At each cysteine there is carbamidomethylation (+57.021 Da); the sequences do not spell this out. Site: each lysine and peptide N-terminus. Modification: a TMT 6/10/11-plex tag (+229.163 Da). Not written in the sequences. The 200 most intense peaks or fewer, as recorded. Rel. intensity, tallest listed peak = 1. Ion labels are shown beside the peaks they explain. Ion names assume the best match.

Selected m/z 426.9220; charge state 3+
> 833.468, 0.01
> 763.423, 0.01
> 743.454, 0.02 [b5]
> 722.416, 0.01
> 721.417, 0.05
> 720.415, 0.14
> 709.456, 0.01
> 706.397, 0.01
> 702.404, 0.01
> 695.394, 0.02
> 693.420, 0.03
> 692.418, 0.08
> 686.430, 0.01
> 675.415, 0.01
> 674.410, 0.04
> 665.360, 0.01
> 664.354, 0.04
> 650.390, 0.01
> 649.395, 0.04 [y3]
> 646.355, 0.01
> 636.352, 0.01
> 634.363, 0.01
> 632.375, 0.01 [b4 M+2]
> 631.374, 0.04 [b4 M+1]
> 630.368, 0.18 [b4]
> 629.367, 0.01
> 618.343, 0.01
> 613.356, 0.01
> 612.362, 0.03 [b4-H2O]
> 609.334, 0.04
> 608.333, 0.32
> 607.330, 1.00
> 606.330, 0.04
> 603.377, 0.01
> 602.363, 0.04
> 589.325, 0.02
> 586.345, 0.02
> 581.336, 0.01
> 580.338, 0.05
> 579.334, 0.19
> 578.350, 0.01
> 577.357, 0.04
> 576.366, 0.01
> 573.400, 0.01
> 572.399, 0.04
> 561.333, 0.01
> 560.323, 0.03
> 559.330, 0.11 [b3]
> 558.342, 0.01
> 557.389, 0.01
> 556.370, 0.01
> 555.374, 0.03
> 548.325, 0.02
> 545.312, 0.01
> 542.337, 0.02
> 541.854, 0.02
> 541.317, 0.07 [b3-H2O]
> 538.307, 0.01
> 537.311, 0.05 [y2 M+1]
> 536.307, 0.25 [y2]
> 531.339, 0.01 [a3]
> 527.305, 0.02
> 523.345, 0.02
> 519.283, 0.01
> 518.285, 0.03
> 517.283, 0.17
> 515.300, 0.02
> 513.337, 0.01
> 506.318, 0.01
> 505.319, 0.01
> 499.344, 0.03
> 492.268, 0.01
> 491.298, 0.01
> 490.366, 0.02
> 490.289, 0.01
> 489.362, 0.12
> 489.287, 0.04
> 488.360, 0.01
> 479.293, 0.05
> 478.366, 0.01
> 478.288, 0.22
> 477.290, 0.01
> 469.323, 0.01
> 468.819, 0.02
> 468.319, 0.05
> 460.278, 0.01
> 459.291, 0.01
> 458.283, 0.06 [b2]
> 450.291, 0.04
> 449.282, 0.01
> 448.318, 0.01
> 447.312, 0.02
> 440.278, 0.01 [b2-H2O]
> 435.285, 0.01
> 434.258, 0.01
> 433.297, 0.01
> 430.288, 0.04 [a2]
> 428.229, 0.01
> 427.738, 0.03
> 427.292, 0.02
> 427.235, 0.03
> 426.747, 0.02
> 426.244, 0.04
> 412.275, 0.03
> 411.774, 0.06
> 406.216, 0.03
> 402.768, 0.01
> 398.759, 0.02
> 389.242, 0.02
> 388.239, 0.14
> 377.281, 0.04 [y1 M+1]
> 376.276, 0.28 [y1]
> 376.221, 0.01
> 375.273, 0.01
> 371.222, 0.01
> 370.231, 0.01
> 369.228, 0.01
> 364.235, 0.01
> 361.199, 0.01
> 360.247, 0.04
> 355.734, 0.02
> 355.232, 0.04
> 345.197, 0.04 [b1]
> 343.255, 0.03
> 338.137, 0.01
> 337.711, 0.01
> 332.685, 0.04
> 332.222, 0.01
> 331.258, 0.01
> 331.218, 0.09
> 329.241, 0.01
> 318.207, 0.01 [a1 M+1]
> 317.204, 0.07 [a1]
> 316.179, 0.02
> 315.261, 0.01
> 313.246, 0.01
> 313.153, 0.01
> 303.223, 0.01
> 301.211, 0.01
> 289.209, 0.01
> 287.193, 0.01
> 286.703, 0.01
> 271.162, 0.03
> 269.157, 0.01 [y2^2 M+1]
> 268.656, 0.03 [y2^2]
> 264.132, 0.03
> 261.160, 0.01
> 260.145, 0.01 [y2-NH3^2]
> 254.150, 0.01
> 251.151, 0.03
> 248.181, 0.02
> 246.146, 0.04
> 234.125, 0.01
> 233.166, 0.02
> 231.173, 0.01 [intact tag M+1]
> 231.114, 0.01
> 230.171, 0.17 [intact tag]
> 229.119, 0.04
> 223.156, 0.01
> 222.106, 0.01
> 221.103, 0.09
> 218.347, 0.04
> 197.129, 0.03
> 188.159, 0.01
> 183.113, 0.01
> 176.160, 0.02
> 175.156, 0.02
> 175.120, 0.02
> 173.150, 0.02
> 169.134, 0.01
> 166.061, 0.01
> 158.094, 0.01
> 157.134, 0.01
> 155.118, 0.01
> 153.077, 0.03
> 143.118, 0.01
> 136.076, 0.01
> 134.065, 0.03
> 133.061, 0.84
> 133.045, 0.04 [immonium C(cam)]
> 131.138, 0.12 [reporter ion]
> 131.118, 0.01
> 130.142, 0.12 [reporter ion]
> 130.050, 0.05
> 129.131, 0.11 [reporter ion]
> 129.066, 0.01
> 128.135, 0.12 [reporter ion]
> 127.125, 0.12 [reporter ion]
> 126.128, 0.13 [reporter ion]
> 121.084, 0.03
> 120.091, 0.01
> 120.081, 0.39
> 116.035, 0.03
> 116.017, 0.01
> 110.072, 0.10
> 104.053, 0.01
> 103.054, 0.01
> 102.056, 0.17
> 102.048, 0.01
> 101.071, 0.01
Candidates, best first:
#1 DLTALCK (prob. 99%)
Elemental formula: C50[13C]8H101N11[15N]2O16S | Calculated mass: 1277.7419 Da | Backbone bonds with an ion: 6 of 6

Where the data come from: Species: Rattus norvegicus. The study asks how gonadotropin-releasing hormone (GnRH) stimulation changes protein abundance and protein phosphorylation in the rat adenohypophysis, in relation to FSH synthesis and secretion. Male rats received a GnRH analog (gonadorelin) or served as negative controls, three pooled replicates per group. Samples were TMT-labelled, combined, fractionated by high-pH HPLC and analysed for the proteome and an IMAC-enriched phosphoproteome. Enzyme: trypsin. The peptide ions were fragmented by HCD; the mass spectrometer was Q Exactive HF.